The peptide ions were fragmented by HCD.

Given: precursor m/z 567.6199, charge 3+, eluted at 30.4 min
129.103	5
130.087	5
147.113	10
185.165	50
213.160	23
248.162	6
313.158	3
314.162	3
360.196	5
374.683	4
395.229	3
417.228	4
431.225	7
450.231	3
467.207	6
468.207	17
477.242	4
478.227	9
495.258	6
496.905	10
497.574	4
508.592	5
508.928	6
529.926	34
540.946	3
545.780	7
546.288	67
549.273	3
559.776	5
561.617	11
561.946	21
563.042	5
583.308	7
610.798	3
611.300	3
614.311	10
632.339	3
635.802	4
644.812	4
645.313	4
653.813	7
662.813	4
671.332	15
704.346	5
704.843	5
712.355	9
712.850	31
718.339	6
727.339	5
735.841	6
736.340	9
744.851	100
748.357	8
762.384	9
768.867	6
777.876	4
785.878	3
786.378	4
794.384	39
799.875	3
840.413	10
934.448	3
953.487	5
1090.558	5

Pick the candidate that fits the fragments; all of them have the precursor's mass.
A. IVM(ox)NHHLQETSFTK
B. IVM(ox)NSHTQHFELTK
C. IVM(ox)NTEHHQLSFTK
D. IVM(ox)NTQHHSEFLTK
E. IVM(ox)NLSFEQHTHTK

It's A: IVM(ox)NHHLQETSFTK. Match counts for b and y ions: 23 for A, 10 for B, 12 for C, 12 for D and 10 for E.

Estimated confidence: 0.99
Fragment ions: 129.103 [y1-18], 130.087 [y1-17], 147.113 [y1], 185.165 [a2], 213.160 [b2], 248.162 [y2], 360.196 [b3], 374.683 [b6(2+)], 395.229 [y3], 431.225 [b7(2+)], 495.258 [b8(2+)], 496.905 [y12(3+)], 529.926 [y13(3+)], 545.780 [y9(2+)], 546.288 [parent-64(3+)], 559.776 [b9(2+)], 561.617 [parent-18(3+)], 561.946 [parent-17(3+)], 583.308 [y5], 611.300 [b5], 614.311 [y10(2+)], 644.812 [b11-18(2+)], 645.313 [b11-18(2+) 13C], 653.813 [b11(2+)], 662.813 [y11-17(2+)], 671.332 [y11(2+)], 712.355 [y6], 712.850 [y12-64(2+)], 718.339 [b12-18(2+)], 735.841 [y12-18(2+)], 736.340 [y12-17(2+)], 744.851 [y12(2+)], 748.357 [b6], 762.384 [y13-64(2+)], 768.867 [b13-18(2+)], 777.876 [b13(2+)], 785.878 [y13-17(2+)], 786.378 [y13-17(2+) 13C], 794.384 [y13(2+)], 840.413 [y7], 953.487 [y8], 1090.558 [y9]